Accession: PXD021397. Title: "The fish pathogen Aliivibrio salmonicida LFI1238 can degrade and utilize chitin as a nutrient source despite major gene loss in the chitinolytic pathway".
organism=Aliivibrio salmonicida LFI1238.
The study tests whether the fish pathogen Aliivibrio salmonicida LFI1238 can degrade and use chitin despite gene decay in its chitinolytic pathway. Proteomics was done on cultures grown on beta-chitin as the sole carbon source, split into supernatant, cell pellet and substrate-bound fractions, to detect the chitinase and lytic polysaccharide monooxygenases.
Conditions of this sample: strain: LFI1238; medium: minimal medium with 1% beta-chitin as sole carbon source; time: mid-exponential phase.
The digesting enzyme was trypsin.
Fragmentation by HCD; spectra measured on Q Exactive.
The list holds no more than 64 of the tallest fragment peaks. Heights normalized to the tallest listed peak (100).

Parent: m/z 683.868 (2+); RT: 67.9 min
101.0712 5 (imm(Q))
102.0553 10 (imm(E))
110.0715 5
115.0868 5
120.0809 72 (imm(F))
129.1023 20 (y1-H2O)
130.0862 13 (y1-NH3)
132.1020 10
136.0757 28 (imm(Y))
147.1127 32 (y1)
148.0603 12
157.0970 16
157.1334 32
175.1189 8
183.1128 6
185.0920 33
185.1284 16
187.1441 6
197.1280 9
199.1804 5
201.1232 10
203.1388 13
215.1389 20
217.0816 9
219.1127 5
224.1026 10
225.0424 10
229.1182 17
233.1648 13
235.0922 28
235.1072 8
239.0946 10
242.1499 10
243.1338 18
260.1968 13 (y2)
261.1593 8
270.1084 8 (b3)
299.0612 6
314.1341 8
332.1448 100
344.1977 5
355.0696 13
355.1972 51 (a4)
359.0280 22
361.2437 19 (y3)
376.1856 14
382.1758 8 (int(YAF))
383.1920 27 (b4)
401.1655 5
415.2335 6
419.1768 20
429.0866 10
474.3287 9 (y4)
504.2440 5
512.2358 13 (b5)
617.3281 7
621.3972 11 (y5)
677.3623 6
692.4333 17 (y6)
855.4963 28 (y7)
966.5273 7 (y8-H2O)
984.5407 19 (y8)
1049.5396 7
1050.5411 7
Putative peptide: [-17.0265]-QSAIEYAFLTLK
Posterior probability: 0.99
Lower-ranked matches: none close
PTMs: cyclisation to pyroglutamate on the N-terminus | Intensity explained: 41% | Order not shown by the fragments: Q1-A3